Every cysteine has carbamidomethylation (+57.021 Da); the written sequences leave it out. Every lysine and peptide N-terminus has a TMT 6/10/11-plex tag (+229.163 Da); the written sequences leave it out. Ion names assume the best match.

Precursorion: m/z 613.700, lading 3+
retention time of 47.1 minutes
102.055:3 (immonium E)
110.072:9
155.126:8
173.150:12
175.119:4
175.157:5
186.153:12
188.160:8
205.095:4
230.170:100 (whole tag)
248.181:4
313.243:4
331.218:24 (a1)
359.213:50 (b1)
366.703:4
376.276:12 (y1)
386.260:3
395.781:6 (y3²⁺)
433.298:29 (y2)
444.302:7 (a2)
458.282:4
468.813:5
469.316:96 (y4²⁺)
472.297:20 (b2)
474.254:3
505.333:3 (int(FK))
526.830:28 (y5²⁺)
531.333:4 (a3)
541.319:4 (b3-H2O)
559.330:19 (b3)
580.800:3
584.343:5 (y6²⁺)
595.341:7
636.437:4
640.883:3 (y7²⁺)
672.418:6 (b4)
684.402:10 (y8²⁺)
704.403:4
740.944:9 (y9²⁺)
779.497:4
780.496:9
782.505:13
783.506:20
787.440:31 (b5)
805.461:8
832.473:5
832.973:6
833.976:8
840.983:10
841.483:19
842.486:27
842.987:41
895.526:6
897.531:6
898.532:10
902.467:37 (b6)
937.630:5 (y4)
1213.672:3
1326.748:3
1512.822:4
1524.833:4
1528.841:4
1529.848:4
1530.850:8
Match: ELSLDDFKGK
Estimated probability: 0.99
Close rivals: none in contention
Modifications: only the fixed ones | Calculated monoisotopic mass: 1838.0758 Da | Intensity explained: 61% | Bond coverage: 9 of 9 | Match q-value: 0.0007 | Residues whose order the peaks leave open: none

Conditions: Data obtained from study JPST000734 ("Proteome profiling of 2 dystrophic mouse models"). Source species: Mus musculus. Sample conditions: strain: C57BL/6 background; material: tibialis anterior muscle; health: mixed: healthy and Duchenne muscular dystrophy models; time: 16 weeks of age; multiplexed genotypes: wild type, mdx, mdx52 (3 mice each); fraction: IEF fraction 47. The sample was digested using trypsin. Precursors were fragmented using HCD; instrument: Q Exactive.